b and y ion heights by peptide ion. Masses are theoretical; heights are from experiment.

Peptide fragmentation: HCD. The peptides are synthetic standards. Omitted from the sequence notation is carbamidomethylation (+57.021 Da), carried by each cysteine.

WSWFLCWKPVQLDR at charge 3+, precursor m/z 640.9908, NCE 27
824.427: 100 [y12++]
731.387: 86 [y11++]
727.410: 83 [y6]
867.943: 81 [y13++]
657.853: 54 [y10++]
601.311: 46 [y9++]
274.119: 27 [b2]
364.208: 12 [y6++]
175.119: 11 [y1]
855.505: 11 [y7]
1041.584: 10 [y8]
531.289: 8 [y4]
428.256: 7 [y7++]
1201.615: 7 [y9]
521.296: 5 [y8++]
403.230: 4 [y3]
460.198: 4 [b3]
607.266: 4 [b4]
816.413: 3 [b12++]
290.146: 2 [y2]
873.927: 2 [b13++]
1314.699: 2 [y10]
880.381: 1 [b6]

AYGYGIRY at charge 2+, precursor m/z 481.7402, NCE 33
728.373: 100 [y6]
508.288: 24 [y4]
671.351: 14 [y5]
235.108: 12 [b2]
292.129: 7 [b3]
891.436: 6 [y7]
338.182: 3 [y2]
451.266: 1 [y3]

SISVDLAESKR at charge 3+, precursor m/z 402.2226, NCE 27
502.772: 100 [y9++]
818.437: 73 [y7]
590.326: 57 [y5]
409.722: 43 [y7++]
201.123: 41 [b2]
519.289: 29 [y4]
703.410: 23 [y6]
390.246: 16 [y3]
352.208: 15 [y6++]
459.256: 15 [y8++]
175.119: 11 [y1]
295.666: 6 [y5++]
387.224: 5 [b4]
195.627: 2 [y3++]
288.155: 2 [b3]
303.214: 2 [y2]
559.314: 2 [y10++]

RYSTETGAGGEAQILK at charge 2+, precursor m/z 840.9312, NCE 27
1308.582: 100 [b13]
1421.666: 78 [b14]
260.197: 65 [y2]
654.794: 61 [b13++]
711.336: 52 [b14++]
1109.486: 52 [b11]
1534.750: 52 [b15]
555.247: 39 [b11++]
590.765: 39 [b12++]
147.113: 35 [y1]
866.400: 35 [b8]
1180.523: 35 [b12]
373.281: 30 [y3]
572.377: 26 [y5]
637.294: 22 [b5]
767.878: 22 [b15++]
923.422: 17 [b9]
490.725: 9 [b10++]
738.342: 9 [b6]
795.363: 9 [b7]
815.462: 9 [y8]
980.443: 9 [b10]
1044.568: 9 [y11]
501.340: 4 [y4]
943.521: 4 [y10]
1274.659: 4 [y13]
1524.754: 4 [y15]

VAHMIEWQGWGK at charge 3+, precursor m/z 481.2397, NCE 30
447.235: 100 [y4]
681.339: 62 [b6]
204.134: 45 [y2]
308.172: 39 [b3]
439.212: 37 [b4]
552.296: 34 [b5]
575.294: 28 [y5]
761.373: 16 [y6]
390.214: 15 [y3]
147.113: 11 [y1]
867.418: 9 [b7]
434.213: 7 [b7++]
341.173: 3 [b6++]
890.416: 3 [y7]
381.190: 2 [y6++]
636.303: 2 [y10++]
648.303: 2 [b11++]
671.822: 2 [y11++]
171.113: 1 [b2]
1003.500: 1 [y8]
1052.498: 1 [b9]
1134.540: 1 [y9]

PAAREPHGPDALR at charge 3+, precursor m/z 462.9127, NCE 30
628.341: 100 [y6]
645.339: 79 [y12++]
525.278: 51 [b5]
571.320: 39 [y5]
609.821: 37 [y11++]
380.198: 33 [b7++]
175.119: 29 [y1]
359.240: 29 [y3]
431.730: 28 [y8++]
408.709: 27 [b8++]
383.204: 21 [y7++]
457.236: 17 [b9++]
514.749: 16 [b10++]
474.267: 12 [y4]
759.390: 12 [b7]
550.268: 11 [b11++]
286.164: 9 [y5++]
396.235: 9 [b4]
622.331: 9 [b6]
169.097: 8 [b2]
314.674: 8 [y6++]
263.143: 7 [b5++]
311.669: 5 [b6++]
765.400: 5 [y7]
288.203: 4 [y2]
606.810: 4 [b12++]
816.411: 4 [b8]
862.453: 4 [y8]
240.134: 3 [b3]
574.302: 3 [y10++]

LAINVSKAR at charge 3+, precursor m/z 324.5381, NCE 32
674.394: 100 [y6]
461.283: 84 [y4]
560.352: 43 [y5]
175.119: 37 [y1]
185.128: 23 [b2]
374.251: 14 [y3]
246.156: 12 [y2]
337.701: 9 [y6++]
280.679: 4 [y5++]
231.145: 2 [y4++]
394.243: 2 [y7++]
429.761: 1 [y8++]

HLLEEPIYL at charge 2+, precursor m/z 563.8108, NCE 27
832.456: 100 [b7]
295.165: 58 [y2]
622.320: 38 [b5]
995.520: 13 [b8]
360.190: 12 [b6++]
719.372: 10 [b6]
132.102: 8 [y1]
493.277: 5 [b4]
251.150: 4 [b2]
364.234: 3 [b3]
505.302: 3 [y4]
416.732: 2 [b7++]

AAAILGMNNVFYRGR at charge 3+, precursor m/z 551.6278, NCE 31
663.840: 100 [y11++]
607.298: 91 [y10++]
755.901: 27 [y13++]
214.119: 24 [b3]
720.382: 23 [y12++]
143.081: 12 [b2]
327.203: 12 [b4]
551.305: 11 [y4]
578.788: 8 [y9++]
513.267: 4 [y8++]
791.420: 3 [y14++]
175.119: 2 [y1]
440.287: 1 [b5]

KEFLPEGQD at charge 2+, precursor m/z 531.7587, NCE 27
545.220: 100 [y5]
518.297: 97 [b4]
744.393: 40 [b6]
258.145: 25 [b2]
134.045: 20 [y1]
801.414: 17 [b7]
405.213: 13 [b3]
929.473: 13 [b8]
319.125: 10 [y3]
262.103: 9 [y2]
658.304: 9 [y6]
615.350: 5 [b5]
308.179: 4 [b5++]
372.700: 4 [b6++]
401.211: 4 [b7++]
448.167: 3 [y4]